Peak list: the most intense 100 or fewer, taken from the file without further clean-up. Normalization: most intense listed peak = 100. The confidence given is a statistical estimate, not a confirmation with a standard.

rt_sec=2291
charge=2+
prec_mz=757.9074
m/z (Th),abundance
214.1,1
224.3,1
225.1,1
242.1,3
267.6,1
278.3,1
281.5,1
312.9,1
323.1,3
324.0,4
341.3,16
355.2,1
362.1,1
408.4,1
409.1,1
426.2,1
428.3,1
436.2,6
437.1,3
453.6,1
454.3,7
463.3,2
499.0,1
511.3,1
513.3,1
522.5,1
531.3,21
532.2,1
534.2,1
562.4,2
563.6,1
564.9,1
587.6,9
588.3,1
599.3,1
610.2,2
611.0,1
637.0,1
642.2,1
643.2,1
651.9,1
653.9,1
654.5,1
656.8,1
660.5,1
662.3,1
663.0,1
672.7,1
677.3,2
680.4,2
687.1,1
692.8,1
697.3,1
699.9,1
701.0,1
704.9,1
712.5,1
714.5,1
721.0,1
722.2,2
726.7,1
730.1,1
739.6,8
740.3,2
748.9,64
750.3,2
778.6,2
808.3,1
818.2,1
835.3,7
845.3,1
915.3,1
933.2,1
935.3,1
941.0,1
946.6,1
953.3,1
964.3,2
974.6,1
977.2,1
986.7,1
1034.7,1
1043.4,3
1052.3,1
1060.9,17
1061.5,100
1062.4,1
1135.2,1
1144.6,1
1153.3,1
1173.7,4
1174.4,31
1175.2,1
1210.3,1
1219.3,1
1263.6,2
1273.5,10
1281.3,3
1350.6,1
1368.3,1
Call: QLVLPEGTDVTGASK
Reliability: 0.99
Modifications: none
Elemental formula: C65H111N17O24
Precursor mass error: +1.0 ppm
Observed mass: 1513.800 Da
Order not shown by the fragments: Q1-L2, G7-K15
Fragment assignments: 835.3 y9+, 964.3 y10+ +E, 1061.5 y11+ +P, 531.3 y11++, 1174.4 y12+ +L, 587.6 y12++, 1273.5 y13+ +V, 242.1 b2+ +QL, 341.3 b3+ +V, 454.3 b4+ +L, 1043.4 y11-H2O+, 323.1 b3-H2O+, 324.0 b3-NH3+, 436.2 b4-H2O+, 748.9 p-H2O++, 1062.4 y11+ M+1, 1175.2 y12+ M+1

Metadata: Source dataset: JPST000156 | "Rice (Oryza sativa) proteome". Organism: Oryza sativa. Recorded for this sample: material: undifferentiated cultured cells; extract: tryptic digest; fraction: SCX flow-through. The enzyme used for digestion was trypsin. The peptide ions were fragmented by CID; the mass spectrometer was LTQ Orbitrap. MS2 resolution: low (0.5 m/z tolerance).